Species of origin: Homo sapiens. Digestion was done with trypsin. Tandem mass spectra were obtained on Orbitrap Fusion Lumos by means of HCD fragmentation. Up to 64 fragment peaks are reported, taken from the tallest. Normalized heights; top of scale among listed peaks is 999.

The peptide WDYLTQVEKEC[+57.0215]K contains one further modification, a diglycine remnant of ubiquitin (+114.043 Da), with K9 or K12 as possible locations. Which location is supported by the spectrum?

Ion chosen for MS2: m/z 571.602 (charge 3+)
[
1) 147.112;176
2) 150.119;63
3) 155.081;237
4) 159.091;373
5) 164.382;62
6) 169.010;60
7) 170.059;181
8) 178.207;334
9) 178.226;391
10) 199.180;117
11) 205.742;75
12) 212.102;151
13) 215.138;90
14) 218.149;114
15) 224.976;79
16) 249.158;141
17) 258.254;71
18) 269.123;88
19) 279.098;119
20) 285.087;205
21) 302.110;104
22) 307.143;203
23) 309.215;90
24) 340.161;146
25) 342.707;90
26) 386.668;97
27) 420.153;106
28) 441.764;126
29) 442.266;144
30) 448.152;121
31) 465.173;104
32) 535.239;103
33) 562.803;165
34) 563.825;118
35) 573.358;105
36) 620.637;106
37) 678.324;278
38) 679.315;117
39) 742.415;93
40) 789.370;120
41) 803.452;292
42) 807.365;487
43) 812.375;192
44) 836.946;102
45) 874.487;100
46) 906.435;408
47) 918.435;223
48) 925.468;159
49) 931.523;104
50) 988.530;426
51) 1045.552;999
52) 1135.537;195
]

Placement on K9 fits y(1) at 147.112 and y(2) at 307.143; placement on K12 does not. The position is K9, as in WDYLTQVEK[+114.0429]EC[+57.0215]K.

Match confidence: very high, 99%
Fragment matches:
147.112  y(1)
159.091  Imm-W
302.110  b(2)
307.143  y(2)
442.266  internal-LTQV
465.173  b(3)
678.324  y(4)
679.315  b(5)
807.365  b(6)
906.435  b(7)
1135.537  y(8)